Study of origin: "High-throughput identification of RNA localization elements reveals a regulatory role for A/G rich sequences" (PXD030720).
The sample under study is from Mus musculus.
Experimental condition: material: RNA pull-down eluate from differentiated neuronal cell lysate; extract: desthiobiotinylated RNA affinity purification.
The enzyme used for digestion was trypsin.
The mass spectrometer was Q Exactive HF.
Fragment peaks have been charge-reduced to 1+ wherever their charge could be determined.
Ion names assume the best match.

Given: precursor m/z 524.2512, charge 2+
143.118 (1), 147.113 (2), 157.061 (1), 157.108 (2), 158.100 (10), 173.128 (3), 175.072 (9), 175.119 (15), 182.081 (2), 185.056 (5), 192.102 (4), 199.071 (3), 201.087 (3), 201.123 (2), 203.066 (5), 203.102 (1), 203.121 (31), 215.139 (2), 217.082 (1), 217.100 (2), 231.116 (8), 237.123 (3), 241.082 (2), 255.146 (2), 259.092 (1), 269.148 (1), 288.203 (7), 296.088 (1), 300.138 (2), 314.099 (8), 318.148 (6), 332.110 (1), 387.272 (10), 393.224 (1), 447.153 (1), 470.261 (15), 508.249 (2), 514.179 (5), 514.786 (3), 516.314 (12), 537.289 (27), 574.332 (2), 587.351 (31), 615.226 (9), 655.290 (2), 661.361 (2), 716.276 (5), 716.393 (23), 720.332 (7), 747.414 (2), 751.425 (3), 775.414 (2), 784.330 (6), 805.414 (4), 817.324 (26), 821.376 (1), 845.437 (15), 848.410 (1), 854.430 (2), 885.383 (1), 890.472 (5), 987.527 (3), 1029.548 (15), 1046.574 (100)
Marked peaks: [(157.108, "y1-H2O"), (175.072, "a2"), (175.119, "y1"), (185.056, "b2-H2O"), (203.066, "b2"), (288.203, "y2"), (314.099, "b3-H2O"), (332.110, "b3"), (387.272, "y3"), (514.179, "b5-H2O"), (516.314, "y4"), (587.351, "y5"), (716.393, "y6"), (845.437, "y7")]
Likeliest peptide: DSEEAEVIR
Posterior probability: 0.99
Other candidates: -
PTMs: none | Precursor mass error: -0.2 ppm | Matched intensity: 30% | Protein match: Poly [ADP-ribose] polymerase 1 (Parp1, P11103) | Stretches of unproven order: D1-S2